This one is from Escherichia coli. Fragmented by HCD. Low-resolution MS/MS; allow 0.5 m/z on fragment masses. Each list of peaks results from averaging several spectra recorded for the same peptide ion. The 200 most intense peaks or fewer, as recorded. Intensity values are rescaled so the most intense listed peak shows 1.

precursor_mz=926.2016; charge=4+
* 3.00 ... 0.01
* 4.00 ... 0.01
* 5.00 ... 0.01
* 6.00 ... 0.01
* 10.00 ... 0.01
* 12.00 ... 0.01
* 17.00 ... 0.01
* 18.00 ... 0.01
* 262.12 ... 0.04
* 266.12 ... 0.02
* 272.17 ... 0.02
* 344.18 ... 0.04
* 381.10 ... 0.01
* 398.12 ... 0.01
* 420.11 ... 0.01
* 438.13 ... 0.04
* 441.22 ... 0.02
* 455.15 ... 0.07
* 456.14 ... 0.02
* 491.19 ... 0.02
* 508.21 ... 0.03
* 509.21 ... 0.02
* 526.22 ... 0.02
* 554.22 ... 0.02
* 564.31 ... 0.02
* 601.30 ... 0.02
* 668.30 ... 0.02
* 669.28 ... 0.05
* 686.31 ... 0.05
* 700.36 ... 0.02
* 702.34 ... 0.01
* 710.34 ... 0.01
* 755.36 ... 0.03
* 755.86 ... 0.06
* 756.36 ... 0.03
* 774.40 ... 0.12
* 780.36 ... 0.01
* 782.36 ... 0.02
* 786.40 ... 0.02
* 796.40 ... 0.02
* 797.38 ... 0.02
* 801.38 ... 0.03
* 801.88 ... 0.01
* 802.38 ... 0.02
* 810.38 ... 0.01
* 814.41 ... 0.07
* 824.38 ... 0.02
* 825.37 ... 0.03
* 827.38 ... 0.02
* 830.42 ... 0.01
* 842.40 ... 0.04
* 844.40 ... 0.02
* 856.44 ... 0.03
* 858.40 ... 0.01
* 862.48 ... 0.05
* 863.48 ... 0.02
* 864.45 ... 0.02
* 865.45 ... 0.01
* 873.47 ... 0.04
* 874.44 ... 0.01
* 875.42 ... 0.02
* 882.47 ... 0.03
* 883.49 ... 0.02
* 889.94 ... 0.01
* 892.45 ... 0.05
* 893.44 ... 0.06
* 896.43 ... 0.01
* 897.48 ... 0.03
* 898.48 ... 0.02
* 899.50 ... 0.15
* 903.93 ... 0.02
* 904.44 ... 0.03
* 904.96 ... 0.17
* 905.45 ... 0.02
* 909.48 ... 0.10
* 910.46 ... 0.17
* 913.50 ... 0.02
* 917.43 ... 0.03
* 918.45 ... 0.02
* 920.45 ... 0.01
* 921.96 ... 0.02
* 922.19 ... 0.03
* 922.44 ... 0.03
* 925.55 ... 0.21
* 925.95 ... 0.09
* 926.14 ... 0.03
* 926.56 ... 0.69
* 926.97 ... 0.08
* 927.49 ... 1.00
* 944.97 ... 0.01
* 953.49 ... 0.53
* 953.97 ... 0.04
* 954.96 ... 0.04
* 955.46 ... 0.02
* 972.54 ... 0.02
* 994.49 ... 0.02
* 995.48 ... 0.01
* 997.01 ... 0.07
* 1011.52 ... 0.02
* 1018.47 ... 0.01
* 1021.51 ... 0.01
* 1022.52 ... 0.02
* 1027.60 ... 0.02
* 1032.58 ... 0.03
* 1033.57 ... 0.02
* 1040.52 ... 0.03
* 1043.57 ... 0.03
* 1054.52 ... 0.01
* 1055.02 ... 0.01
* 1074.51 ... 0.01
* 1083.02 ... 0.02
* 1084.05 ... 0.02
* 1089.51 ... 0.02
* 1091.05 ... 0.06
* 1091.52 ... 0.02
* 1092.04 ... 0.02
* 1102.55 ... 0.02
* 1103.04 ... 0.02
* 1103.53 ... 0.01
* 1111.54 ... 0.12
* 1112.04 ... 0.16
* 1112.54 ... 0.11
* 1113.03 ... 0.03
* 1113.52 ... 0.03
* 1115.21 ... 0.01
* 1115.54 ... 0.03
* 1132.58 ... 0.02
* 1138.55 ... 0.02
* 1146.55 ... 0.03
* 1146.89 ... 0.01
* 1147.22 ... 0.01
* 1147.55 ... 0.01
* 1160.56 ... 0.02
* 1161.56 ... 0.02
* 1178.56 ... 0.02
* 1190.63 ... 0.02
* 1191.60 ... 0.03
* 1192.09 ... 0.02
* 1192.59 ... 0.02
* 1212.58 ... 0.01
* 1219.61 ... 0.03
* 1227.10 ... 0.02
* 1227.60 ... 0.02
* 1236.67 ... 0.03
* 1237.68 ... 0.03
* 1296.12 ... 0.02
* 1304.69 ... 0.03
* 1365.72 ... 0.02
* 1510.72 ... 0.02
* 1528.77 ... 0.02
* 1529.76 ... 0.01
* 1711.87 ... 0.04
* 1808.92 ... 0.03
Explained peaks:
mz,ion
266.12,b3
272.17,y2
438.13,b5
455.15,y4-NH3
456.14,y4-NH3 M+1
686.31,y12^2
892.45,b25^3
899.50,y8
903.93,b17^2
953.49,b18^2
997.01,y18-H2O^2
1027.60,y9
1091.52,y20^2
1191.60,y22^2
1227.10,y23^2
Potential peptides:
  AGHTAQVNWFHAAENGDVHAFADEVKELGQSLPR, probability 90%
Modified residues: none | Formula: C163H241N49O51 | Calculated monoisotopic mass: 3700.7771 Da | Bond coverage: 11 of 33 | Protein match: Flavohemoprotein (hmp, P24232) | Protein positions: 284-317 | Species: Escherichia coli | Residues the ladder does not order: A1-H3, T4-A5, Q6-H11, A13-E14, N15-D17, H19-A22, D23-V25, E27-L32, P33-R34